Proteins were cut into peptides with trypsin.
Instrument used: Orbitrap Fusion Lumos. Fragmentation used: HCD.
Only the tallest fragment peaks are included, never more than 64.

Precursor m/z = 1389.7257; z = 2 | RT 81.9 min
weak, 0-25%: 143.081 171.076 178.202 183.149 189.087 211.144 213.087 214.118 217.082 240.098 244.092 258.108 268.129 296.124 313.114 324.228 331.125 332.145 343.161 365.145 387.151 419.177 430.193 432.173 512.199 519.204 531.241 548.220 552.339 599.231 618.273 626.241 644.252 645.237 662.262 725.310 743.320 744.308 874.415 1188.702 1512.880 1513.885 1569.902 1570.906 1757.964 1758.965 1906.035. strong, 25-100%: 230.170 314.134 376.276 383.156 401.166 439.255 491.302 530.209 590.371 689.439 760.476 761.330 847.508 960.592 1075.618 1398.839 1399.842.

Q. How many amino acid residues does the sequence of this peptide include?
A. A total of 24 residues.

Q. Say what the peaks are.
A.
  376.276 y1 +K[+229.1629]
  491.302 y2 +D
  590.371 y3 +V
  689.439 y4 +V
  760.476 y5 +A
  847.508 y6 +S
  960.592 y7 +I
  1075.618 y8 +D
  1188.702 y9 +L
  1398.839 y11 +PL
  1512.880 y12 +N
  1569.902 y13 +G
  1757.964 y15 +GM
  332.145 b3 +[+42.0106]-TST
  419.177 b4 +S
  548.220 b5 +E
  662.262 b6 +N
  761.330 b7 +V
  874.415 b8 +L
  213.087 b2-H2O
  314.134 b3-H2O
  401.166 b4-H2O
  530.209 b5-H2O
  644.252 b6-H2O
  645.237 b6-NH3
  743.320 b7-H2O
  744.308 b7-NH3
  171.076 internal-ST-H2O
  183.149 internal-PL-CO
  189.087 internal-ST
  211.144 internal-PL
  214.118 internal-NV
  217.082 internal-SE
  244.092 internal-EN
  313.114 internal-SEN-H2O
  324.228 internal-PLL
  331.125 internal-SEN
  343.161 internal-ENV
  430.193 internal-SENV
  432.173 internal-TSEN
  439.255 internal-PLLD
  552.339 internal-PLLDI
  230.170 cleaved tag
  1399.842 y11 13C
  1513.885 y12 13C
  1570.906 y13 13C
  1758.965 y15 13C

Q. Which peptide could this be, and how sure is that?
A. [+42.0106]-TSTSENVLFGMGNPLLDISAVVDK[+229.1629] 99%

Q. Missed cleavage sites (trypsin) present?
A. No.

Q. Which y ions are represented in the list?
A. y1, y2, y3, y4, y5, y6, y7, y8, y9, y11, y12, y13 and y15.